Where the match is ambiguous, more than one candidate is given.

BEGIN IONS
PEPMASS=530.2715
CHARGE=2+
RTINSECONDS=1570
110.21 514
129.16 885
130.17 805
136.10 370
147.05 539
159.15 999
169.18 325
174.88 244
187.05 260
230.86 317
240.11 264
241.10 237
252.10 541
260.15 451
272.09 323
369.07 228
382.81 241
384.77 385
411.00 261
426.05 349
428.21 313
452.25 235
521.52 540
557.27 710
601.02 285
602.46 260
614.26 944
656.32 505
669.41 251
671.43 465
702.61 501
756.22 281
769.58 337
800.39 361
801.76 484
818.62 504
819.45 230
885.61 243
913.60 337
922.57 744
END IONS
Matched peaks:
* 147.05 = y1 +K
* 260.15 = y2 +L
* 922.57 = y7
* 252.10 = b2 +HN
* 614.26 = b5 +QAY
* 800.39 = b6 +W
* 129.16 = y1-18
* 428.21 = y3-18
* 521.52 = parent-18^2
* 136.10 = imm Y
* 159.15 = imm W
Best hit: HNQAYWLK, 98%
Elemental formula: C50H70N14O12
Monoisotopic mass: 1058.5298 Da
Error: -1.2 ppm
From protein: Bifunctional uridylyltransferase/uridylyl-removing enzyme (glnD, A0AAX3WG94)
Residues: 681-688
Taxon: Methylorubrum extorquens
Measured neutral mass: 1058.528 Da

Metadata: This one is from Methylorubrum extorquens PA1. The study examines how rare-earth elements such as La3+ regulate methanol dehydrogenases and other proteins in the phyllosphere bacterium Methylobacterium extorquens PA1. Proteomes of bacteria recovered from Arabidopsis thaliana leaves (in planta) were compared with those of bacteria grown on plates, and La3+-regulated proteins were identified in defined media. Sample details: strain: PA1; material: bacterial cells. The enzyme used for digestion was trypsin. Precursors were fragmented using HCD; instrument: Orbitrap Fusion. Expect fragment mass errors of up to 0.5 m/z.